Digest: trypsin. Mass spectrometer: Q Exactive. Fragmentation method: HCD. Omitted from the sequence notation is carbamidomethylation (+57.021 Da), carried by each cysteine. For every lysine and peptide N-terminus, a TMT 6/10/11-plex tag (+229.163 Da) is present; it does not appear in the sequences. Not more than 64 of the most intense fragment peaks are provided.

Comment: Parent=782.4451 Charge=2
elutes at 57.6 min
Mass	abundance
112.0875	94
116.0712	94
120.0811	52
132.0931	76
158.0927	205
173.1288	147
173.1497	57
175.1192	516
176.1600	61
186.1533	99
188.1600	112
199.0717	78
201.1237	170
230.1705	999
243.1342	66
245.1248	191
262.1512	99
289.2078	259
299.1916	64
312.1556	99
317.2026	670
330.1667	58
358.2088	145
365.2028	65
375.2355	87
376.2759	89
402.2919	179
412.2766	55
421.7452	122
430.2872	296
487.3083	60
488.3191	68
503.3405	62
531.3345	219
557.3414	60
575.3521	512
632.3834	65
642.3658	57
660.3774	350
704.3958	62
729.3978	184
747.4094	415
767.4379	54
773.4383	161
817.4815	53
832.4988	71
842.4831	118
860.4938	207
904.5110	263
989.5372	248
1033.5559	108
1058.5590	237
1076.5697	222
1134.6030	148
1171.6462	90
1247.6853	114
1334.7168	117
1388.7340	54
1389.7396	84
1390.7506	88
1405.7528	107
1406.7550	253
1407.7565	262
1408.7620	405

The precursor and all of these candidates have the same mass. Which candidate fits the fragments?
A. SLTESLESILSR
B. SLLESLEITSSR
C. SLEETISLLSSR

Choice A, SLTESLESILSR. Looking at matched b and y ions, we get 19 for A, 6 for B and 8 for C.

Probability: 99%
Peak assignments:
mz,ion
175.1192,y1 +R
262.1512,y2 +S
375.2355,y3 +L
488.3191,y4 +I
575.3521,y5 +S
704.3958,y6 +E
817.4815,y7 +L
904.5110,y8 +S
1033.5559,y9 +E
1134.6030,y10 +T
1247.6853,y11 +L
317.2026,b1 +S
430.2872,b2 +L
531.3345,b3 +T
660.3774,b4 +E
747.4094,b5 +S
860.4938,b6 +L
989.5372,b7 +E
1076.5697,b8 +S
158.0927,y1-NH3
245.1248,y2-NH3
358.2088,y3-NH3
557.3414,y5-H2O
412.2766,b2-H2O
642.3658,b4-H2O
729.3978,b5-H2O
842.4831,b6-H2O
1058.5590,b8-H2O
1171.6462,b9-H2O
289.2078,a1
402.2919,a2
503.3405,a3
632.3834,a4
832.4988,a6
773.4383,p-H2O++
173.1288,int. SL-CO
201.1237,int. SL
243.1342,int. LE
312.1556,int. ESL-H2O
330.1667,int. ESL
112.0875,R-NH3 immonium
230.1705,tag ion